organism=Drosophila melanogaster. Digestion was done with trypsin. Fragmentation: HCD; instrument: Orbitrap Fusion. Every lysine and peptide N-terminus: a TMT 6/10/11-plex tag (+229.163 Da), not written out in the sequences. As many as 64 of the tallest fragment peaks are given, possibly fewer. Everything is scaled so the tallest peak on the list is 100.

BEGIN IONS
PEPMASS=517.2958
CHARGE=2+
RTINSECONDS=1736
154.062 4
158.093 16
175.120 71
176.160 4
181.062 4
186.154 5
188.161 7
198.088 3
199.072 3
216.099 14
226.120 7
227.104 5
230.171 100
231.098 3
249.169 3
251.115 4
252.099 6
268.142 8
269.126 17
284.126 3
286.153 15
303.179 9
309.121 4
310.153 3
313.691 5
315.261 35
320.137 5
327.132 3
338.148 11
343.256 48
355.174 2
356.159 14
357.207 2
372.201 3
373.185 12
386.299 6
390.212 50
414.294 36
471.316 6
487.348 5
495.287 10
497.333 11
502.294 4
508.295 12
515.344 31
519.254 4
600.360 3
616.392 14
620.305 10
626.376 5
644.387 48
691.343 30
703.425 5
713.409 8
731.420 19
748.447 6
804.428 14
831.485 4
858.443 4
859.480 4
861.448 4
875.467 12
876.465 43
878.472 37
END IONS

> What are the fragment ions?
y1: 175.120
y2: 303.179
y3: 390.212
y4: 519.254
y5: 620.305
y6: 691.343
b1: 343.256
b2: 414.294
b3: 515.344
b4: 644.387
b5: 731.420
b6: 859.480
y1-NH3: 158.093
y2-NH3: 286.153
y3-H2O: 372.201
y3-NH3: 373.185
b3-H2O: 497.333
b4-H2O: 626.376
b5-H2O: 713.409
a1: 315.261
a2: 386.299
a3: 487.348
a4: 616.392
a5: 703.425
a6: 831.485
precursor-H2O++: 508.295
internal SQ-H2O: 198.088
internal SQ: 216.099
internal TE: 231.098
cleaved tag: 230.171

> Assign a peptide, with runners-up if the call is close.
LATESQR
Estimated probability: 99%
Alternatives: n/a

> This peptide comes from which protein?
Amphiphysin (Amph, Q7KLE5), residues 236 to 242.

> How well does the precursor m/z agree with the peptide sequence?
A theoretical m/z of 517.2956 puts the error at +0.4 ppm.

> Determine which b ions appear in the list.
b1, b2, b3, b4, b5 and b6.